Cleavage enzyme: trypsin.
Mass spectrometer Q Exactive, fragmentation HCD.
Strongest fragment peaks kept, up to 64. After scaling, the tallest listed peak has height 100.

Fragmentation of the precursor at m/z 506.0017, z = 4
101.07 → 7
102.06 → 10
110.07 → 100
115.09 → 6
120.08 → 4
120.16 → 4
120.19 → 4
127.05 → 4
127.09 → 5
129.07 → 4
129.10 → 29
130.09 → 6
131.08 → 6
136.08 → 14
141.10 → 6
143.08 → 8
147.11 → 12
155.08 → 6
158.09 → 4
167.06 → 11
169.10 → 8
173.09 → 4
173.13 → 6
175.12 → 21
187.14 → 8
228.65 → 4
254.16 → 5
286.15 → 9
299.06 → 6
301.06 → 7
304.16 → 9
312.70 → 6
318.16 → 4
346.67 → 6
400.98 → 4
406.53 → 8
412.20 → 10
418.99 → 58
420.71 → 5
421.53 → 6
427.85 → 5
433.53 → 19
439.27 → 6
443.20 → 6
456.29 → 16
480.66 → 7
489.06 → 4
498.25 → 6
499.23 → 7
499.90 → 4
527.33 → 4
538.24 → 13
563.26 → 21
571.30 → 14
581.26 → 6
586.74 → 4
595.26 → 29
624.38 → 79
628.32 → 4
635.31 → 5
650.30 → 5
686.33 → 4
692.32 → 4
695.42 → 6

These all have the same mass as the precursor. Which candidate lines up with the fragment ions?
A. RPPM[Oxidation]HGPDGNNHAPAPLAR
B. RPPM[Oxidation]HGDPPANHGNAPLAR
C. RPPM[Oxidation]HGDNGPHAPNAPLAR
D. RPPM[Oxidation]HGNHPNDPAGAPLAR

Answer: A

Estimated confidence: 99%
Ion assignments:
110.07	immonium H
127.09	internal-GP-CO
141.10	internal-AP-CO
155.08	internal-GP
158.09	y1-NH3
169.10	internal-AP
175.12	y1
228.65	y4^2+
254.16	b2
312.70	y6^2+
318.16	b5^2+
346.67	b6^2+
439.27	y4-NH3
456.29	y4
498.25	b4
527.33	y5
538.24	b10^2+
586.74	b11-NH3^2+
595.26	b11^2+
624.38	y6
635.31	b5
692.32	b6
695.42	y7